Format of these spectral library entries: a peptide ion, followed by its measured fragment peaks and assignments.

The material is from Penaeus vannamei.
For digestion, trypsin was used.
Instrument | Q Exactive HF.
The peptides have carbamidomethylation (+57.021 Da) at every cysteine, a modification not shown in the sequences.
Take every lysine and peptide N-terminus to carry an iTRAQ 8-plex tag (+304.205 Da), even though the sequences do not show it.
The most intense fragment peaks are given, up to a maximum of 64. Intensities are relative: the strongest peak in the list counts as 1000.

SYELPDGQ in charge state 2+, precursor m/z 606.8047
{101.071, 56} Imm-Q
{102.055, 99} Imm-E
{110.071, 312}
{130.049, 118} y_1-NH3
{136.075, 114} Imm-Y
{139.086, 67}
{141.093, 99}
{143.099, 155}
{145.099, 160}
{145.110, 72}
{147.076, 213} y_1
{147.110, 88}
{153.107, 70}
{156.076, 67}
{157.096, 93}
{158.080, 139}
{159.104, 103}
{160.087, 209}
{161.110, 92}
{163.097, 127}
{163.111, 141}
{174.130, 150}
{175.119, 236}
{185.091, 119}
{187.071, 126} y_2-NH3
{201.182, 301}
{203.183, 154}
{204.097, 253} y_2
{205.189, 77}
{213.086, 415}
{219.192, 279}
{221.194, 128}
{223.199, 71}
{231.188, 130}
{253.079, 57}
{264.158, 122}
{270.107, 272} int PDG
{288.202, 299}
{305.207, 153}
{319.123, 106} y_3
{321.201, 61}
{323.218, 93}
{329.108, 91}
{398.166, 226} y_4-H2O
{399.156, 64}
{416.176, 701} y_4
{420.235, 74}
{440.278, 77}
{451.313, 283}
{496.267, 121}
{555.305, 201} b_2
{564.397, 100}
{597.314, 66}
{625.310, 134}
{656.351, 285} a_3
{683.349, 85}
{684.346, 1000} b_3
{738.393, 83}
{769.438, 351} a_4
{797.430, 388} b_4
{798.424, 131}
{907.394, 70}
{924.437, 55}
{1069.535, 60}
Assignment confidence: confident